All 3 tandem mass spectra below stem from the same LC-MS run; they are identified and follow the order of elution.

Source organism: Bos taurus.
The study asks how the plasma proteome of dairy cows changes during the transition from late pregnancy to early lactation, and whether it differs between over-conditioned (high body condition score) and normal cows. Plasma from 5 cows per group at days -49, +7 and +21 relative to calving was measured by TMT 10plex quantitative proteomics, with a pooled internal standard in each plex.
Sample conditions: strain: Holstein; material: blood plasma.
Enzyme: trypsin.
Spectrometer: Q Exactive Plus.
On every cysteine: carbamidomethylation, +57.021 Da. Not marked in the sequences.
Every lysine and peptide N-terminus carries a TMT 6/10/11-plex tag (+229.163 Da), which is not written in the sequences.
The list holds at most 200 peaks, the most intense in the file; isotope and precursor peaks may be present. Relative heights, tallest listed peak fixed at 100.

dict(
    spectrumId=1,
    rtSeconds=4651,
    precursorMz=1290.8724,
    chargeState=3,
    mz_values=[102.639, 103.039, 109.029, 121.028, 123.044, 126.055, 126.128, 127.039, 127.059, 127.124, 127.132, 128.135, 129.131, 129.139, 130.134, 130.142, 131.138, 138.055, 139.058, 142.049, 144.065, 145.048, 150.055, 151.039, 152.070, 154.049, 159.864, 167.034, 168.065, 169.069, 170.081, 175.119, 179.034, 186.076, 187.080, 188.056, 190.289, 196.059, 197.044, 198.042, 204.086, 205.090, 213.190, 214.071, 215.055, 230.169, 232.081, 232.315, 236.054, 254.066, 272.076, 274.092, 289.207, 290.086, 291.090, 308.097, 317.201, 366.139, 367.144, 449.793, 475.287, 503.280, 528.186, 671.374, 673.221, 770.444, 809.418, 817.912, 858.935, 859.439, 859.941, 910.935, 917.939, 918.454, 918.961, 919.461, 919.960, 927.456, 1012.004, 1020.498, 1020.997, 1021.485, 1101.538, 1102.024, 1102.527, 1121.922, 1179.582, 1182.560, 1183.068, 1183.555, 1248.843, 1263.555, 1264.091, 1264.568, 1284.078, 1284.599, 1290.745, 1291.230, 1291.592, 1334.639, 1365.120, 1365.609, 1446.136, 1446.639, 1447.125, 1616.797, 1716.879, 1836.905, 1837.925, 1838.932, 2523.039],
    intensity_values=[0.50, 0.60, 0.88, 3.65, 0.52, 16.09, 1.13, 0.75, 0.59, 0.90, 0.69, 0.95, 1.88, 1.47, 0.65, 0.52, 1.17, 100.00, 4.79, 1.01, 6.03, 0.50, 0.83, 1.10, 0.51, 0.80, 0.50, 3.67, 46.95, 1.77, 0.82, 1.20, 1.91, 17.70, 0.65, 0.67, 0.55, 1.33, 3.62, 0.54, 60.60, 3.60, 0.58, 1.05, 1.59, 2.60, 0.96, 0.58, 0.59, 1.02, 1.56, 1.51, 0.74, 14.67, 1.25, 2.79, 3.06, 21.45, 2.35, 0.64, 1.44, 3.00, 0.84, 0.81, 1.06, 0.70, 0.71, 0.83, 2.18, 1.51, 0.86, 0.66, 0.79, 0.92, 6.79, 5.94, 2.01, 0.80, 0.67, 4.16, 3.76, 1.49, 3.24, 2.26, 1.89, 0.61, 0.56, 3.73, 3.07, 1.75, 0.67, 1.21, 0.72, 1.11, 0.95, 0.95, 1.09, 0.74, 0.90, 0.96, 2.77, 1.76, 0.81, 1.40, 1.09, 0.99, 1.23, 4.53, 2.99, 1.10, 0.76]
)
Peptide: SWPAVGN[Glycan:HexNAc4Hex5NeuGc2]CSSAIR
Assignment confidence: 90%
Precursor error: +2.2 ppm | Cleavages seen: 4 of 12 | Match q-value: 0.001 | Protein's organism: Bos taurus | Order taken from the database: P3-C8, S9-I12
Fragment matches: 126.13 is reporter ion, 127.12 is reporter ion, 127.13 is reporter ion, 128.14 is reporter ion, 129.13 is reporter ion, 129.14 is reporter ion, 130.13 is reporter ion, 130.14 is reporter ion, 131.14 is reporter ion, 138.06 is oxonium HexNAc fragment, 139.06 is oxonium HexNAc fragment isotope, 144.07 is oxonium HexNAc fragment, 168.07 is oxonium HexNAc-2H2O, 169.07 is oxonium HexNAc-2H2O isotope, 175.12 is y1, 186.08 is oxonium HexNAc-H2O, 187.08 is oxonium HexNAc-H2O isotope, 204.09 is oxonium HexNAc, 205.09 is oxonium HexNAc isotope, 230.17 is whole tag, 290.09 is oxonium NeuGc-H2O, 291.09 is oxonium NeuGc-H2O isotope, 308.10 is oxonium NeuGc, 317.20 is b1, 366.14 is oxonium HexHexNAc, 367.14 is oxonium HexHexNAc isotope, 475.29 is a2, 503.28 is b2, 918.96 is Y1++, 919.46 is Y1++ isotope, 919.96 is Y1++ 2nd isotope, 1020.50 is Y2++, 1021.00 is Y2++ isotope, 1101.54 is b8, 1182.56 is Y4++, 1183.07 is Y4++ isotope, 1263.56 is Y5++, 1836.91 is Y1

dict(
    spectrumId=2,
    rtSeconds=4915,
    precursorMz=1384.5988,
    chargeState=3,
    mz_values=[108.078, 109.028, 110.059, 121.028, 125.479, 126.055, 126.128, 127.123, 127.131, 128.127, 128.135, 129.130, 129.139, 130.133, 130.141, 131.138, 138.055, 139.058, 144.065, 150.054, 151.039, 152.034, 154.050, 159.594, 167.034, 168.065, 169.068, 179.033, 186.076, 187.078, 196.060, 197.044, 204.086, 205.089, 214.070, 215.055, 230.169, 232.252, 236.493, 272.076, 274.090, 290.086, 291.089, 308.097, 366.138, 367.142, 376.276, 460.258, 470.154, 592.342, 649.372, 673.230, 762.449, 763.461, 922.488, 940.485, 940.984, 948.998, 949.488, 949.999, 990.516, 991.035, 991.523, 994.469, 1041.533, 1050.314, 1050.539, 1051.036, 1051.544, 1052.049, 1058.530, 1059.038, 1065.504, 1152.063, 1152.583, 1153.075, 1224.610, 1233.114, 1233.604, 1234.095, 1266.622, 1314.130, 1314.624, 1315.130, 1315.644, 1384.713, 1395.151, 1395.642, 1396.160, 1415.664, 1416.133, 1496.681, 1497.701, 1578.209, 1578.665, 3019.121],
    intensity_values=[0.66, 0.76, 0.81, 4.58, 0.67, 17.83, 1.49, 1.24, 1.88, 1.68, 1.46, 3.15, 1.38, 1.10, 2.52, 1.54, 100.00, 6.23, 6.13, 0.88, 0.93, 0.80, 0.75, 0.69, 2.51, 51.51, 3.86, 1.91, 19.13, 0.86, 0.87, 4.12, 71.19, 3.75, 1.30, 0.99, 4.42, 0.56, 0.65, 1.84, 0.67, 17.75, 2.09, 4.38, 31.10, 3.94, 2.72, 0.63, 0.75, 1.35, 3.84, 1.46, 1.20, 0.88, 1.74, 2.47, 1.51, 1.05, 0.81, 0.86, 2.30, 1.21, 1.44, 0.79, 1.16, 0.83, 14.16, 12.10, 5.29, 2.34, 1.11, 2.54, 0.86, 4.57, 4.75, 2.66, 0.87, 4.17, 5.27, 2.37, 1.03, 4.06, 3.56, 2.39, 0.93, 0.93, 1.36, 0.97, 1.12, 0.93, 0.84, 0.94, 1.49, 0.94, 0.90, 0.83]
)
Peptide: N[Glycan:HexNAc4Hex7NeuGc1]SSLCALCIGSEK with an M+1 precursor
Assignment confidence: 90%
Cleavages seen: 6 of 12 | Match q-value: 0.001 | Protein's organism: Bos taurus | Order taken from the database: N1-L4, C5-L7, S11-E12
Fragment matches: 126.13 is reporter ion, 127.12 is reporter ion, 127.13 is reporter ion, 128.13 is reporter ion, 128.14 is reporter ion, 129.13 is reporter ion, 129.14 is reporter ion, 130.13 is reporter ion, 130.14 is reporter ion, 131.14 is reporter ion, 138.06 is oxonium HexNAc fragment, 139.06 is oxonium HexNAc fragment isotope, 144.07 is oxonium HexNAc fragment, 168.07 is oxonium HexNAc-2H2O, 169.07 is oxonium HexNAc-2H2O isotope, 186.08 is oxonium HexNAc-H2O, 187.08 is oxonium HexNAc-H2O isotope, 204.09 is oxonium HexNAc, 205.09 is oxonium HexNAc isotope, 230.17 is whole tag, 290.09 is oxonium NeuGc-H2O, 291.09 is oxonium NeuGc-H2O isotope, 308.10 is oxonium NeuGc, 366.14 is oxonium HexHexNAc, 367.14 is oxonium HexHexNAc isotope, 376.28 is y1, 592.34 is y3, 649.37 is y4, 762.45 is y5, 922.49 is y6, 949.00 is Y0++, 1050.54 is Y1++, 1051.04 is Y1++ isotope, 1051.54 is Y1++ 2nd isotope, 1052.05 is Y1++ 3rd isotope, 1152.06 is Y2++, 1233.11 is Y3++, 1266.62 is y9, 1314.13 is Y4++, 1314.62 is Y4++ isotope, 1315.13 is Y4++ 2nd isotope, 1395.15 is Y5++, 1395.64 is Y5++ isotope

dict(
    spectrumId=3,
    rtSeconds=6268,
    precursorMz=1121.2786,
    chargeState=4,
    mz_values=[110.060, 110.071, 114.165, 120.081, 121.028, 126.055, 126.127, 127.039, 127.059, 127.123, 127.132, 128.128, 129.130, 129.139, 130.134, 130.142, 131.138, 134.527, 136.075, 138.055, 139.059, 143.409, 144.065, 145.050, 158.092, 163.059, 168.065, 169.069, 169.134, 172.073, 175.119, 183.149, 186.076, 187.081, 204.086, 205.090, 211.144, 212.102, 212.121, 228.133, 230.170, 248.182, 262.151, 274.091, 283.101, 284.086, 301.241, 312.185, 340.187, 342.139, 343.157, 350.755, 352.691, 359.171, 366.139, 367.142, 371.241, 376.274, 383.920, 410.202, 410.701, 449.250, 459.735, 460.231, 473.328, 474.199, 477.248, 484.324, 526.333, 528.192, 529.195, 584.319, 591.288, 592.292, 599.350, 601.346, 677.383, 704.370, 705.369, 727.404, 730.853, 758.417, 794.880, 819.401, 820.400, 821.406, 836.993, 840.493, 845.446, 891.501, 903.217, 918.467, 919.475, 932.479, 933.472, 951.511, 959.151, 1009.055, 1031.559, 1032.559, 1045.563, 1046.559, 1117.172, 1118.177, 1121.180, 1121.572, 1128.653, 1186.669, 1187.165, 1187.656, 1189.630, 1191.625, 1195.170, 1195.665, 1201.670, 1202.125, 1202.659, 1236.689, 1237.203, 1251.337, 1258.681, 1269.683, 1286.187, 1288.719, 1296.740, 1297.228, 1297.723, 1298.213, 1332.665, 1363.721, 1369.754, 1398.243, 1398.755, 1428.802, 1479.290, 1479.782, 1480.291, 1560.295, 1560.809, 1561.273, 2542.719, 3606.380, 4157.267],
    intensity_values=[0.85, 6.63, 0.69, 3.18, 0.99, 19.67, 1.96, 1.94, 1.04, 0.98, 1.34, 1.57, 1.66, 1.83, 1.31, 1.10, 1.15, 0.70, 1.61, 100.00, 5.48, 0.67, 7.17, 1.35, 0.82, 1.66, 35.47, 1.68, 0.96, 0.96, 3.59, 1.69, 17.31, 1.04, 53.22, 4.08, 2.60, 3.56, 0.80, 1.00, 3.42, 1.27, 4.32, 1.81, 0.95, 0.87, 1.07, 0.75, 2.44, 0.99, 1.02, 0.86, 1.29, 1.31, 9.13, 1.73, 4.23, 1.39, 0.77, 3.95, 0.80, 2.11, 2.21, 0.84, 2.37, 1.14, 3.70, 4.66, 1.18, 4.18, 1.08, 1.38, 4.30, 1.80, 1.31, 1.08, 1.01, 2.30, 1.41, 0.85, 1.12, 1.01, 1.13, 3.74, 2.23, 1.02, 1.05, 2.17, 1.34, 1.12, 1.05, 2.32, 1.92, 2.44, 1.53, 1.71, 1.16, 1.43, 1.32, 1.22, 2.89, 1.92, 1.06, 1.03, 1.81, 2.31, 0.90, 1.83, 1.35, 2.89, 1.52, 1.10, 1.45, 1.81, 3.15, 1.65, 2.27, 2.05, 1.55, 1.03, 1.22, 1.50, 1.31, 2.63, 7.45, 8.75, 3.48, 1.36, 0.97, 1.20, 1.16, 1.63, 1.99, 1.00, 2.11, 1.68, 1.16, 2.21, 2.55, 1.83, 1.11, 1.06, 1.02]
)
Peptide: VTN[Glycan:HexNAc4Hex7Fuc1]ETLTLTFTVLQDIPVR
Assignment confidence: 90%
Precursor error: -1.5 ppm | Cleavages seen: 6 of 18 | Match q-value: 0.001 | Protein's organism: Bos taurus | Order taken from the database: V1-L8, T9-V12, L13-Q14, P17-V18
Fragment matches: 120.08 is F immonium, 126.13 is reporter ion, 127.12 is reporter ion, 127.13 is reporter ion, 128.13 is reporter ion, 129.13 is reporter ion, 129.14 is reporter ion, 130.13 is reporter ion, 130.14 is reporter ion, 131.14 is reporter ion, 138.06 is oxonium HexNAc fragment, 139.06 is oxonium HexNAc fragment isotope, 144.07 is oxonium HexNAc fragment, 168.07 is oxonium HexNAc-2H2O, 169.07 is oxonium HexNAc-2H2O isotope, 175.12 is y1, 183.15 is int(IP-CO), 186.08 is oxonium HexNAc-H2O, 187.08 is oxonium HexNAc-H2O isotope, 204.09 is oxonium HexNAc, 205.09 is oxonium HexNAc isotope, 211.14 is int(IP), 230.17 is whole tag, 301.24 is a1, 366.14 is oxonium HexHexNAc, 367.14 is oxonium HexHexNAc isotope, 371.24 is y3, 484.32 is y4, 528.19 is oxonium Hex2HexNAc, 529.20 is oxonium Hex2HexNAc isotope, 599.35 is y5, 840.49 is y7, 1195.17 is Y0++, 1195.67 is Y0++ isotope, 1288.72 is y11, 1369.75 is Y1+Fuc++, 1479.29 is Y3++, 1479.78 is Y3++ isotope, 1480.29 is Y3++ 2nd isotope